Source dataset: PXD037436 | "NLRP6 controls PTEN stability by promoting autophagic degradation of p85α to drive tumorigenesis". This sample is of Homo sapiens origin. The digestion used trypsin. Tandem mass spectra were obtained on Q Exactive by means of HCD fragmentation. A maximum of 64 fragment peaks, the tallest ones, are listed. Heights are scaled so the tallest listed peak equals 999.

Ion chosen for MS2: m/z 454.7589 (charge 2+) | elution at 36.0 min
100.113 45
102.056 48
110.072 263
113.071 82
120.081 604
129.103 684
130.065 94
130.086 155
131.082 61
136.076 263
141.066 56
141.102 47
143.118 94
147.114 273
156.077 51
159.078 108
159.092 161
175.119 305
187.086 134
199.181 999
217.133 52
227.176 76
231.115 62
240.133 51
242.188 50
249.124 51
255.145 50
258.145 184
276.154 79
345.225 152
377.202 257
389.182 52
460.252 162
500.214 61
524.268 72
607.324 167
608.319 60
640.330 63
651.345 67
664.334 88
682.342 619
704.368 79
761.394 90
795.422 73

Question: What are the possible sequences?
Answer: LIGTFTEK [99%]

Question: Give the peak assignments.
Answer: Imm-E at 102.056, Imm-F at 120.081, y1-H2O+ at 129.103, y1-NH3+ at 130.086, internal GT-CO at 131.082, internal GT-H2O at 141.066, y1+ at 147.114, internal GT at 159.078, a2+ at 199.181, b2+ at 227.176, internal TF at 249.124, y2-H2O+ at 258.145, y2+ at 276.154, y3+ at 377.202, y4+ at 524.268, y6-H2O+ at 664.334, y6+ at 682.342, y7+ at 795.422
Probable second peptide in the scan: M(+15.99)GPFDVAR [z=2] - y1+ at 175.119, y3+ at 345.225, y4+ at 460.252, y6+ at 704.368, y7+ at 761.394